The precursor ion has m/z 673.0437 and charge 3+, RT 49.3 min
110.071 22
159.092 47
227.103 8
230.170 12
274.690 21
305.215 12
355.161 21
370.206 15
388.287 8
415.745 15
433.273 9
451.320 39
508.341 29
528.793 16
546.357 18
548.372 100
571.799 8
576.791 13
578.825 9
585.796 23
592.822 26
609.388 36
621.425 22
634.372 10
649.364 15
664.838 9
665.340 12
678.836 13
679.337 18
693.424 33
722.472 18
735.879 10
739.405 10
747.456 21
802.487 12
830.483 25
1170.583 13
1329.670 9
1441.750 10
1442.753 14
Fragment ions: 451.320 [y1 +K[+304.2071]]; 548.372 [y2 +P]; 274.690 [y2^2+]; 739.405 [b3 +[+304.2071]-RYD]; 370.206 [b3^2+]; 1170.583 [b7]; 585.796 [b7^2+]; 678.836 [b8^2+ +W]; 576.791 [b7-H2O^2+]; 159.092 [Imm-W]; 305.215 [whole tag]; 679.337 [b8^2+ M+1]
Leading candidate: [+304.2071]-RYDGSWTWLPK[+304.2071] 99%
PTMs: a TMTpro tag on the N-terminus and a TMTpro tag on K11; Calculated mass: 2016.1078 Da; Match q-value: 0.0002; Organism: Mus musculus
Likely co-fragmented peptide: [+304.2071]-QLFHPEQLITGK[+304.2071], charge 3, m/z 673.73; its peaks: 508.341 [y2]; 546.357 [b2]; 609.388 [y3]; 693.424 [b3]; 722.472 [y4]; 830.483 [b4]

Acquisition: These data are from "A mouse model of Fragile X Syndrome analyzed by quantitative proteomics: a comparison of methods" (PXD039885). Sample origin: Mus musculus. Recorded for this sample: material: cerebellum; tmt mix: wild type and Fmr1 knockout. The protein sample was treated with trypsin for digestion. For these measurements the instrument was Orbitrap Eclipse and fragmentation was done by HCD.